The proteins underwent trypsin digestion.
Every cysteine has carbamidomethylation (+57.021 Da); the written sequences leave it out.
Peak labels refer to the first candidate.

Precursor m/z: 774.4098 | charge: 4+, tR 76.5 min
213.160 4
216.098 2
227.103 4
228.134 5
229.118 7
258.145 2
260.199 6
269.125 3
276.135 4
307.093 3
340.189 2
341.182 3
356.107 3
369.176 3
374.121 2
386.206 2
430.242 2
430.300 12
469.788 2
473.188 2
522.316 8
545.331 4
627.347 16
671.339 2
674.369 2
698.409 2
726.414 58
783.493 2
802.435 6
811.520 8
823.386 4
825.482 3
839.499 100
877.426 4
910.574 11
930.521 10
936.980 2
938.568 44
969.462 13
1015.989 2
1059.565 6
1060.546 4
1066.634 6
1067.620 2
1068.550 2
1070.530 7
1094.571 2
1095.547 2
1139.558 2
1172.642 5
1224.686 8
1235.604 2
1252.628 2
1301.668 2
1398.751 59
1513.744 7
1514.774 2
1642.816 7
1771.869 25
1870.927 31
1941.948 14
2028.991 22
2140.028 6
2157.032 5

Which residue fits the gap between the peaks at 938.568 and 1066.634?
The gap equals 128.066 and corresponds to glutamine (Q), which has a residue mass of 128.059.

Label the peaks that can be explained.
213.160 [int. VL], 216.098 [int. QS], 227.103 [int. PE], 228.134 [int. VQ], 229.118 [int. DI], 258.145 [int. EK], 260.199 [y(2)], 340.189 [int. PEL], 356.107 [int. EED-18], 374.121 [int. EED], 386.206 [int. EKQ], 430.300 [y(4)], 469.788 [b(8)^2+], 473.188 [int. VEED], 545.331 [y(5)], 627.347 [b(5)], 674.369 [y(6)], 726.414 [b(6)], 802.435 [y(7)], 839.499 [b(7)], 877.426 [y(15)-18^2+], 910.574 [a(8)], 930.521 [y(8)], 938.568 [b(8)], 1059.565 [y(9)], 1066.634 [b(9)], 1070.530 [y(19)-17^2+], 1172.642 [y(10)], 1224.686 [b(11)], 1398.751 [y(12)], 1513.744 [y(13)], 1642.816 [y(14)], 1771.869 [y(15)], 1870.927 [y(16)], 1941.948 [y(17)], 2028.991 [y(18)], 2140.028 [y(19)-17], 2157.032 [y(19)]

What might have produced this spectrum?
LRDIEVLVQSAVEEDPELEKQEDGLIK (99%)

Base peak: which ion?
Peak at m/z 839.499, assigned b(7): the first 7 residues (LRDIEVL), charge 1+.

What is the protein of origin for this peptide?
EB1 C-terminal domain-containing protein (SMACR_06655, A0A8S8ZU95), residues 149 to 175.

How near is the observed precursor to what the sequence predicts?
The m/z calculates to 774.4093, so the error is +0.6 ppm.